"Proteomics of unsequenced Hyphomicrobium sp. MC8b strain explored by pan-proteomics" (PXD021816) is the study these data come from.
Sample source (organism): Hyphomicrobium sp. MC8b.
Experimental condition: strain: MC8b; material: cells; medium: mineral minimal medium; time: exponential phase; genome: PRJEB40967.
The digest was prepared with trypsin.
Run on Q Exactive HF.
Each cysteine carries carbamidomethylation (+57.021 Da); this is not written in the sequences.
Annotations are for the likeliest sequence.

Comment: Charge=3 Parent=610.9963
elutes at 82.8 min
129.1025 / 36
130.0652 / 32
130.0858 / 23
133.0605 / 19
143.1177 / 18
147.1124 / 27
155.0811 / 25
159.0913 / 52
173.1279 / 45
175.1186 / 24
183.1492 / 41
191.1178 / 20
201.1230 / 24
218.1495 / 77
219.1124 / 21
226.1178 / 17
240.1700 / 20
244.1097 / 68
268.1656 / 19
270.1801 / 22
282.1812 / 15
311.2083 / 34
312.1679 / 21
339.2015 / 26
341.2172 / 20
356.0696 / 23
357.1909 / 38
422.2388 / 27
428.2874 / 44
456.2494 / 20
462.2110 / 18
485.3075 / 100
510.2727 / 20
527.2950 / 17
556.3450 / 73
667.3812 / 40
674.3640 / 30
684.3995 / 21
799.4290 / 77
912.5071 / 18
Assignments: {"147.11": "y1 +K", "218.15": "y2 +A", "428.29": "y4 +PI", "485.31": "y5 +G", "556.35": "y6 +A", "684.40": "y7 +Q", "799.43": "y8 +D", "912.51": "y9 +L", "244.11": "b2 +WG", "357.19": "b3 +I", "527.30": "b5 +VA", "674.36": "b6 +F", "129.10": "y1-H2O", "130.09": "y1-NH3", "201.12": "y2-NH3", "667.38": "y7-NH3", "155.08": "GP internal", "191.12": "AF-CO internal", "219.11": "AF internal", "226.12": "AGP internal", "268.17": "GPI internal", "270.18": "GIV internal", "282.18": "PIA internal", "339.20": "AGPI internal", "341.22": "GIVA internal", "159.09": "immonium W"}
Interpretation: WGIVAFASSLDQAGPIAK 0.99
Molecular formula: C85H131N21O24
Intensity explained: 72%
Backbone bonds with an ion: 12 of 17
Precursor neutral mass: 1829.967 Da